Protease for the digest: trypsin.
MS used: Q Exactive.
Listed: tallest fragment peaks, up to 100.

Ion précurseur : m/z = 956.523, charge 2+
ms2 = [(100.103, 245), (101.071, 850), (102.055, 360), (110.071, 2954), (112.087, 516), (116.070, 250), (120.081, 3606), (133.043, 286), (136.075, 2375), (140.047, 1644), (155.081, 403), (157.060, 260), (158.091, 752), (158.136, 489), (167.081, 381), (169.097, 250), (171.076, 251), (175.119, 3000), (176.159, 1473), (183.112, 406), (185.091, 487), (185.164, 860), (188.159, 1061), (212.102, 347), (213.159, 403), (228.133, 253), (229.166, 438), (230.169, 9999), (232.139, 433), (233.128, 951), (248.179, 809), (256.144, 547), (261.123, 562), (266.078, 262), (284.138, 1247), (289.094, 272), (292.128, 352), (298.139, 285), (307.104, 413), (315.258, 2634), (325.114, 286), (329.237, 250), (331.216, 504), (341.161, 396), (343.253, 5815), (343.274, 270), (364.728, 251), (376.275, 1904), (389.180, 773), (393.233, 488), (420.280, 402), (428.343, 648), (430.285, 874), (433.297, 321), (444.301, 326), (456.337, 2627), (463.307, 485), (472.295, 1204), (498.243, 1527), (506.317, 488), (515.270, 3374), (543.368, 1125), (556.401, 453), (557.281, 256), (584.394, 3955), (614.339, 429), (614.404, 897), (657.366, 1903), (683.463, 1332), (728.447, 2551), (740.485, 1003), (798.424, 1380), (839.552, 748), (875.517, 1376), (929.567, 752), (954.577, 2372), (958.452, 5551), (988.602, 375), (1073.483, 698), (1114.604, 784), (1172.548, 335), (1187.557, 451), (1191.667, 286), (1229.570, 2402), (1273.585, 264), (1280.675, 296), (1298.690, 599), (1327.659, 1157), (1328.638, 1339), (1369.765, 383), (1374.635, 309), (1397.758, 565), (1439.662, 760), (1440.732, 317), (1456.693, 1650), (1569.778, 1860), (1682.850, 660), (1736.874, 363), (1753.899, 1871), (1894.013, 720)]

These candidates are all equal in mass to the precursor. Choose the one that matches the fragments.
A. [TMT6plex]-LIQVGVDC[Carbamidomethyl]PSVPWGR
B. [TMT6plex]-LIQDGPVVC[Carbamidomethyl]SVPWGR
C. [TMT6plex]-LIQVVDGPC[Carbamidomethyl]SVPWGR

A, i.e. [TMT6plex]-LIQVGVDC[Carbamidomethyl]PSVPWGR. Match counts for b and y ions: 22 for A, 12 for B and 16 for C.

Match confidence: secure, 99%
Ions assigned:
mz,ion
101.07,imm Q
112.09,imm R-17
133.04,imm C(cam)
158.09,y1-17
167.08,internal PS-18
175.12,y1
185.09,internal PS
228.13,internal QV
230.17,cleaved tag
232.14,y2
256.14,internal PW-28
284.14,internal PW
315.26,a1
341.16,internal PWG
343.25,b1
428.34,a2
456.34,b2
498.24,y4-17
515.27,y4
556.40,a3
584.39,b3
614.34,y5
683.46,b4
740.49,b5
798.42,y7
839.55,b6
954.58,b7
958.45,y8
1073.48,y9
1114.60,b8
1172.55,y10
1229.57,y11
1280.68,b10-18
1298.69,b10
1328.64,y12
1369.77,a11
1397.76,b11
1439.66,y13-17
1456.69,y13
1569.78,y14